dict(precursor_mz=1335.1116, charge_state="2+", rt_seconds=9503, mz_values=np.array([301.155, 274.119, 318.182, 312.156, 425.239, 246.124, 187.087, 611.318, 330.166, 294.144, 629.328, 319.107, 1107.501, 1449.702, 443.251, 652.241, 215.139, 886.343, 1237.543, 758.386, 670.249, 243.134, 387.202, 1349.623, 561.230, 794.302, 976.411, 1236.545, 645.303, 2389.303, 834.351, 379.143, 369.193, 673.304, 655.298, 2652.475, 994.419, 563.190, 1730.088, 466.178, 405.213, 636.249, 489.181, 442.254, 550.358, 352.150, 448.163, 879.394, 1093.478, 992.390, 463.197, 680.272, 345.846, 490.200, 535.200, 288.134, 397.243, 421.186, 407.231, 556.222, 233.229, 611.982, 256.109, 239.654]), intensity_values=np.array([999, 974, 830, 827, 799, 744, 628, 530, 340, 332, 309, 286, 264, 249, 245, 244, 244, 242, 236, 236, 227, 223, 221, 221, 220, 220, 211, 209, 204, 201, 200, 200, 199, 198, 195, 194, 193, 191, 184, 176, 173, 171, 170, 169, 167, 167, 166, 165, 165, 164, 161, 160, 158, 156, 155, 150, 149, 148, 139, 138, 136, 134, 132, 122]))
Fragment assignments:
215.139	a2+
243.134	b2+
312.156	b3-H2O+
318.182	y2+
319.107	internal SC[Carbamidomethyl]A
330.166	b3+
352.150	internal SYT
379.143	internal C[Carbamidomethyl]AF
387.202	y3-H2O+
405.213	y3+
421.186	internal FSW
425.239	b4-H2O+
443.251	b4+
466.178	internal SC[Carbamidomethyl]AF
611.318	b5-H2O+
629.328	b5+
758.386	b6-H2O+
1107.501	b9+
1236.545	b10+
1237.543	b10+ 13C
1349.623	b11+
Rank 1: EISLWFTDDELVSYTSC[Carbamidomethyl]AFSWL (prob. 0.90)
Monoisotopic mass: 2668.2043 Da
Mass error: +1.6 ppm
Share of listed intensity explained: 40%
Neutral mass: 2668.209 Da
Order taken from the database: E1-I2, F6-D9, V12-F19, W21-L22

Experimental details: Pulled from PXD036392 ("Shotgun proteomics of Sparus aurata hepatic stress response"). The sample is from Sparus aurata. Recorded for this sample: material: liver; trial: net handling; time: 45 days. Cleavage enzyme: trypsin. Data were collected on Q Exactive.